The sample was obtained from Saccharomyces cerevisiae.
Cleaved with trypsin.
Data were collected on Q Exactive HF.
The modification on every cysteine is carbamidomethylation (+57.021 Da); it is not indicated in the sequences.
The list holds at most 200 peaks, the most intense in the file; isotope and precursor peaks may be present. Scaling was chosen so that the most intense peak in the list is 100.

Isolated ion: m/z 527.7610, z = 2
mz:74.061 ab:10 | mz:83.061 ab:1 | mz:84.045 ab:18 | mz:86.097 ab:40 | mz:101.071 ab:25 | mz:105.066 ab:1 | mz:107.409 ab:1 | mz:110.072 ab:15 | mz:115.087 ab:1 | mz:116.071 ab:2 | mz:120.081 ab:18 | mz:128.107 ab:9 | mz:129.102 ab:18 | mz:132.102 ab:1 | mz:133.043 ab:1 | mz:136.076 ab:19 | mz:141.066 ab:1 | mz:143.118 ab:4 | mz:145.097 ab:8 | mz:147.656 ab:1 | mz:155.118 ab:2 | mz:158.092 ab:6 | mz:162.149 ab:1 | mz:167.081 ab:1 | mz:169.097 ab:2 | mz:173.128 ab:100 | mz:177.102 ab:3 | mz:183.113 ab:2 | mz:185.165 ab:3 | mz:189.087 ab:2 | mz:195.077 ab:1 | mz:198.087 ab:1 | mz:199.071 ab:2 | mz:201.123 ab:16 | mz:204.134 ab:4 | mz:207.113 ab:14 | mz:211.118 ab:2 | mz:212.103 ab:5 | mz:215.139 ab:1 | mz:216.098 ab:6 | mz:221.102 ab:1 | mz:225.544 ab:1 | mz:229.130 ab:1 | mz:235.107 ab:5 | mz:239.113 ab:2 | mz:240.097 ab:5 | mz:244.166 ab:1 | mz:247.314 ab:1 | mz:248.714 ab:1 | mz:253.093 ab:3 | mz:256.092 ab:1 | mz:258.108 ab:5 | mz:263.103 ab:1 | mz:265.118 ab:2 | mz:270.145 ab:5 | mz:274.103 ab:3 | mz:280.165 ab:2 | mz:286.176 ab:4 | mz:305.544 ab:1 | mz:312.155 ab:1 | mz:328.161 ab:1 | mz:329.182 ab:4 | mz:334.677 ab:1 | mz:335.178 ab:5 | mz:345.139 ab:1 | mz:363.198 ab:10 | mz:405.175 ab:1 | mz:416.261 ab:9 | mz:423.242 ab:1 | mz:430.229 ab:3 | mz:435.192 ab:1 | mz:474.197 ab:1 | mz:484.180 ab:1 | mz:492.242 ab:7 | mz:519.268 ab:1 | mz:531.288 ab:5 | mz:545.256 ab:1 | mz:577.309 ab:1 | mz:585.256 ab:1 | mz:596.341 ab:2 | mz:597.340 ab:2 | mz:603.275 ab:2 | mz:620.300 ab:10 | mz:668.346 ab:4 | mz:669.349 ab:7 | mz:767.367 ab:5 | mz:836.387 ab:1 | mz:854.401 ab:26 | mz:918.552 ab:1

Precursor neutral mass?
The neutral mass is 1053.507 Da, from (m/z − 1.00728) × 2.

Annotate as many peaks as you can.
363.198 [y3]; 492.242 [y4]; 620.300 [y5]; 767.367 [y6]; 854.401 [y7]; 201.123 [b2]; 158.092 [y1-NH3]; 603.275 [y5-NH3]; 836.387 [y7-H2O]; 183.113 [b2-H2O]; 270.145 [b3-H2O]; 74.061 [a1]; 173.128 [a2]; 189.087 [internal-ST]; 207.113 [internal-SF-CO]; 235.107 [internal-SF]; 240.097 [internal-QE-H2O]; 258.108 [internal-QE]; 345.139 [internal-QES]; 405.175 [internal-FQE]; 84.045 [immonium E-H2O]; 101.071 [immonium Q]; 120.081 [immonium F]

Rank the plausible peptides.
TVSFQESTR
ID confidence: confident, 99%

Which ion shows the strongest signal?
m/z 173.128 corresponds to a2, i.e. the first 2 residues (TV), charge 1+, minus CO.

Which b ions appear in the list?
b2.